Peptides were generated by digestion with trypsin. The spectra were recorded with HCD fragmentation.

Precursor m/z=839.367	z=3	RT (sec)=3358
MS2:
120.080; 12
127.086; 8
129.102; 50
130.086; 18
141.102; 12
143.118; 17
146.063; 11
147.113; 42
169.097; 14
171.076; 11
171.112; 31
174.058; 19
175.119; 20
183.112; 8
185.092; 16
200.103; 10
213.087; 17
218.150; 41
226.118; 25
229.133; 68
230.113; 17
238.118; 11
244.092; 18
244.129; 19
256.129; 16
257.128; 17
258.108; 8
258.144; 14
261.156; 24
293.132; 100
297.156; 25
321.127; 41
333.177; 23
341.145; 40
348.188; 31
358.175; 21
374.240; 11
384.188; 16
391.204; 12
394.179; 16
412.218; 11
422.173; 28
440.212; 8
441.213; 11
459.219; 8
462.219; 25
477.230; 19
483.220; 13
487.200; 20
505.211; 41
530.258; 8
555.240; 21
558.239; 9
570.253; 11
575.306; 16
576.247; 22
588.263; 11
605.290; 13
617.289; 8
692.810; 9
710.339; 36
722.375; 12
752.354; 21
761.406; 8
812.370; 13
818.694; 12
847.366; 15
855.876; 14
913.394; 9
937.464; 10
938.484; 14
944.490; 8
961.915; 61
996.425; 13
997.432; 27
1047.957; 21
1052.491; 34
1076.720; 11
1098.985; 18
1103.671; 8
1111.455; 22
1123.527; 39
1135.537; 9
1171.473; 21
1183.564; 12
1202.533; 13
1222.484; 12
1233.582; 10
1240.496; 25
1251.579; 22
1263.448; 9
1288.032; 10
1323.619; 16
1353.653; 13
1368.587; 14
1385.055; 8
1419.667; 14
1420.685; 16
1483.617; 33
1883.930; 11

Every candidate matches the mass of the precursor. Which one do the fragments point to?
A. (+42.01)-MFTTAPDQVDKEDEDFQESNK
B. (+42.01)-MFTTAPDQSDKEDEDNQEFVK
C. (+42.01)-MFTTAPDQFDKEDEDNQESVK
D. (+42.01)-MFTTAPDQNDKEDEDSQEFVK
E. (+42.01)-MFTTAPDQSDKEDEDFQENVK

(A)

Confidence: 0.99
Identified fragments: 147.113 [y1 +K] | 261.156 [y2 +N] | 348.188 [y3 +S] | 477.230 [y4 +E] | 605.290 [y5 +Q] | 752.354 [y6 +F] | 996.425 [y8 +ED] | 1111.455 [y9 +D] | 1240.496 [y10 +E] | 1368.587 [y11 +K] | 1483.617 [y12 +D] | 855.876 [y14^2 +QV] | 913.394 [y15^2 +D] | 961.915 [y16^2 +P] | 997.432 [y17^2 +A] | 1047.957 [y18^2 +T] | 174.058 [b1 +(+42.01)-M] | 321.127 [b2 +F] | 422.173 [b3 +T] | 129.102 [y1-H2O] | 130.086 [y1-NH3] | 244.129 [y2-NH3] | 459.219 [y4-H2O] | 230.113 [y4-H2O^2] | 588.263 [y5-NH3] | 1222.484 [y10-H2O] | 847.366 [y14-NH3^2] | 505.211 [b4-H2O] | 576.247 [b5-H2O] | 146.063 [a1] | 293.132 [a2] | 394.179 [a3] | 141.102 [AP-CO internal] | 169.097 [AP internal] | 185.092 [PD-CO internal] | 213.087 [PD internal] | 244.092 [DQ internal] | 258.108 [QE internal] | 258.144 [KE internal] | 341.145 [PDQ internal] | 440.212 [PDQV internal] | 555.240 [PDQVD internal] | 120.080 [imm F]